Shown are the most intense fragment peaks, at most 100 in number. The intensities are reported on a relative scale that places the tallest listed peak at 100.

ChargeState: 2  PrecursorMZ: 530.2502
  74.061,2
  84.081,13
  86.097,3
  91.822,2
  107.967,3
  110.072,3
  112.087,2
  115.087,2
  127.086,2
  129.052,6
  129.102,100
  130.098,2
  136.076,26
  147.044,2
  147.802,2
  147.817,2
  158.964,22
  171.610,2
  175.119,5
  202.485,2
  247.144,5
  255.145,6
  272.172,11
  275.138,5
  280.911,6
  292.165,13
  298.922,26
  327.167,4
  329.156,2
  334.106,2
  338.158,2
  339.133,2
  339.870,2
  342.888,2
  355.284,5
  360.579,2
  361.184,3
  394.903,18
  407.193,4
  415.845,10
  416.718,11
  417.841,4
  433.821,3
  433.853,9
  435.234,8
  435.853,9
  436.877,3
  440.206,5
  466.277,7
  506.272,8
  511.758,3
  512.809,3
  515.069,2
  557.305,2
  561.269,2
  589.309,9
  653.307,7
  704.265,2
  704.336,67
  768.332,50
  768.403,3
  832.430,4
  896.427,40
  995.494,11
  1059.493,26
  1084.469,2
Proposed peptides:
#1 YKDM(ox)AYPR: 99%
Chemical formula: C47H70N12O14S
Theoretical neutral mass: 1058.4855 Da
Precursor mass error: +0.3 ppm
Explained intensity: 50%
Bond coverage: 7 of 7
Taxon: Candidatus Nitrosocaldus
Neutral mass: 1058.486 Da
Order taken from the database: none
Annotated peaks: 84.08 = Imm-K-NH3, 112.09 = Imm-R-NH3, 136.08 = Imm-Y, 175.12 = y1, 255.15 = y2-NH3, 272.17 = y2, 275.14 = b2-NH3, 292.17 = b2, 334.11 = internal DM(ox)A, 407.19 = b3, 435.23 = y3, 440.21 = y7-NH3++, 506.27 = y4, 561.27 = b5-CH4SO, 589.31 = y5-CH4SO, 653.31 = y5, 704.34 = y6-CH4SO, 768.33 = y6, 832.43 = y7-CH4SO, 896.43 = y7, 1059.49 = p

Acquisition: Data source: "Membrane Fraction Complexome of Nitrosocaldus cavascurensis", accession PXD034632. Sampled organism(s): Candidatus Nitrosocaldus cavascurensis. Sample details: material: cell membrane fraction; medium: freshwater medium with 1 mM ammonium chloride and 1 mM pyruvate; setting: bioreactor batch culture at 68 °C, pH 7.0; extract: n-dodecyl-beta-D-maltoside solubilized membrane proteins, blue-native PAGE gel bands. The protease used was trypsin. The mass spectrometer used for acquisition was Q Exactive HF. Fragments with a clear isotope pattern were recalculated as singly charged ions.